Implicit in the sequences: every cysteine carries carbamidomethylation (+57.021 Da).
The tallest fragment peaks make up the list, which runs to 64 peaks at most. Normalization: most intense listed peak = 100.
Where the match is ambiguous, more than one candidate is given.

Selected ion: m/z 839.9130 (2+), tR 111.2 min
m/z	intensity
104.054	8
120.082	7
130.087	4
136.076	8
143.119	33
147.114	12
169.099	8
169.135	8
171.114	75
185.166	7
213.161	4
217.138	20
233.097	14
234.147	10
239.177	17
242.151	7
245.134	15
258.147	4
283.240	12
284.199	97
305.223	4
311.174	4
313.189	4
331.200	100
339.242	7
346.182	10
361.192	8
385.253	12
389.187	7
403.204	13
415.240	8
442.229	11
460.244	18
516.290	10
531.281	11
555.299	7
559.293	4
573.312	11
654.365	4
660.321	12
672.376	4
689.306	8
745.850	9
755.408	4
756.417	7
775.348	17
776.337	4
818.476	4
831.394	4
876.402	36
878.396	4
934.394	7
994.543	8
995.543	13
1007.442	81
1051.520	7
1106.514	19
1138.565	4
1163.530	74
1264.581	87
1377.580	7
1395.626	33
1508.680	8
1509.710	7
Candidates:
1. AVIMTGVMTDEAEPSK, 0.99
Modifications: none | Molecular formula: C70H119N17O26S2 | Calculated monoisotopic mass: 1677.7954 Da | From protein: Delta(24)-sterol reductase (DHCR24, Q15392) | Residues: 277-292 | Taxon: Homo sapiens | Order taken from the database: A1-V2
Fragment assignments: y1 = 147.114 | y2 = 234.147 | y3 = 331.200 | y4 = 460.244 | y5 = 531.281 | y6 = 660.321 | y7 = 775.348 | y8 = 876.402 | y9 = 1007.442 | y10 = 1106.514 | y11 = 1163.530 | y12 = 1264.581 | y13 = 1395.626 | b2 = 171.114 | b3 = 284.199 | b4 = 415.240 | b5 = 516.290 | b6 = 573.312 | b7 = 672.376 | y1-NH3 = 130.087 | y3-H2O = 313.189 | y4-H2O = 442.229 | y13-H2O++ = 689.306 | y14-H2O++ = 745.850 | b6-H2O = 555.299 | b7-H2O = 654.365 | a2 = 143.119 | parent-NH3++ = 831.394 | internal-VI-CO = 185.166 | internal-VI = 213.161 | internal-IM-CO = 217.138 | internal-MT = 233.097 | internal-IM = 245.134 | internal-TGV = 258.147 | internal-IMT = 346.182 | internal-MTGV = 389.187 | internal-IMTG = 403.204 | imm(M) = 104.054

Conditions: Material from Homo sapiens was analysed. Sample details: method: Q Exactive, LC-MS/MS. For these spectra the fragmentation method was HCD.